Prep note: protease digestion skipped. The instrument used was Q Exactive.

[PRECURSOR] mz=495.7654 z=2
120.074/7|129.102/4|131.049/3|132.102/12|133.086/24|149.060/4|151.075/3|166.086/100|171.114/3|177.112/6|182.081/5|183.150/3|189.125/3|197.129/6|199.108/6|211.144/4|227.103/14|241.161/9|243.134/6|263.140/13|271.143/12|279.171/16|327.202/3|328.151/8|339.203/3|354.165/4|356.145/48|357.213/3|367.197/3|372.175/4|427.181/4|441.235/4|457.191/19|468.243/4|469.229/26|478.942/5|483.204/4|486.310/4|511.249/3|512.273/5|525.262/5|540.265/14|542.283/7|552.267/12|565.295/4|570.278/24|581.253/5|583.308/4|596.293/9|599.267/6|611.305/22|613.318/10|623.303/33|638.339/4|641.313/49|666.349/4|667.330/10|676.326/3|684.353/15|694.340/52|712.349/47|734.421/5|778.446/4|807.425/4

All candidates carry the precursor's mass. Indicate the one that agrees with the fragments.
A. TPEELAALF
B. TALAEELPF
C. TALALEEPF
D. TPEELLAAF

A; TPEELAALF.

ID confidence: 99%
What each peak is: y1 = 166.086, a2 = 171.114, b2 = 199.108, internal-PE = 227.103, internal-EL = 243.134, y2 = 279.171, b3 = 328.151, internal-EEL-H2O = 354.165, internal-PEE = 356.145, internal-EEL = 372.175, b4 = 457.191, internal-PEEL = 469.229, internal-PEELA = 540.265, a5 = 542.283, b5-H2O = 552.267, b5 = 570.278, internal-PEELAA = 611.305, a6 = 613.318, b6-H2O = 623.303, b6 = 641.313, a7 = 684.353, b7-H2O = 694.340, b7 = 712.349, b8-H2O = 807.425